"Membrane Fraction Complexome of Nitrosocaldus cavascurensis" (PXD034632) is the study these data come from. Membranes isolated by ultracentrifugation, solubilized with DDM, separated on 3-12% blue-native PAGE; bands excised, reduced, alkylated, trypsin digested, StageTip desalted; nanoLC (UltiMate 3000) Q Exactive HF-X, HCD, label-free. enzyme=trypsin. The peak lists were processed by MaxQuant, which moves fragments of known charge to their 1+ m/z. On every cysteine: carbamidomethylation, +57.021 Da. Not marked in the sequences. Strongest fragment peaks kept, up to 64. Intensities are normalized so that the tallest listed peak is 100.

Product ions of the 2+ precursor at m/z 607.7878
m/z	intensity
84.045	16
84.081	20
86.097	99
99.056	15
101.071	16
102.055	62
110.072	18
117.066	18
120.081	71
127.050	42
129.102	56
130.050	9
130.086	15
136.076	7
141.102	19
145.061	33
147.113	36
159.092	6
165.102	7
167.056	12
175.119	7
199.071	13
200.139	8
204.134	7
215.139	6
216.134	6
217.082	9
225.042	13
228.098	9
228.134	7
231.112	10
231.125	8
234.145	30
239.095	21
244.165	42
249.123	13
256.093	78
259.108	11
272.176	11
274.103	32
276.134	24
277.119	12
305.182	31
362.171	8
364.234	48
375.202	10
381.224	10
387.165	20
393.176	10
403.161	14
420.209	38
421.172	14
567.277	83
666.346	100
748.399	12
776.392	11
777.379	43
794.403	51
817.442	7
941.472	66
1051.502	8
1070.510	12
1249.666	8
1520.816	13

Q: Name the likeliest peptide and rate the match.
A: GSEFQVFDASK
Confidence in the match: confident, 99%

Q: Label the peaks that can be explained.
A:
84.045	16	E-H2O immonium
84.081	20	K-NH3 immonium
86.097	99	?
99.056	15	?
101.071	16	Q immonium
102.055	62	E immonium
110.072	18	?
117.066	18	a2
120.081	71	F immonium
127.050	42	b2-H2O
129.102	56	y1-H2O
130.050	9	?
130.086	15	y1-NH3
136.076	7	?
141.102	19	?
145.061	33	b2
147.113	36	y1
159.092	6	?
165.102	7	?
167.056	12	?
175.119	7	?
199.071	13	int(SE-H2O)
200.139	8	int(QV-CO)
204.134	7	?
215.139	6	?
216.134	6	y2-H2O
217.082	9	int(SE)
225.042	13	?
228.098	9	?
228.134	7	int(QV)
231.112	10	?
231.125	8	?
234.145	30	y2
239.095	21	?
244.165	42	?
249.123	13	int(EF-CO)
256.093	78	b3-H2O
259.108	11	int(EF-H2O)
272.176	11	?
274.103	32	b3
276.134	24	int(FQ)
277.119	12	int(EF)
305.182	31	y3
362.171	8	int(VFD)
364.234	48	?
375.202	10	int(FQV)
381.224	10	?
387.165	20	?
393.176	10	a4
403.161	14	b4-H2O
420.209	38	y4
421.172	14	b4
567.277	83	y5
666.346	100	y6
748.399	12	?
776.392	11	y7-H2O
777.379	43	?
794.403	51	y7
817.442	7	?
941.472	66	y8
1051.502	8	?
1070.510	12	y9
1249.666	8	?
1520.816	13	?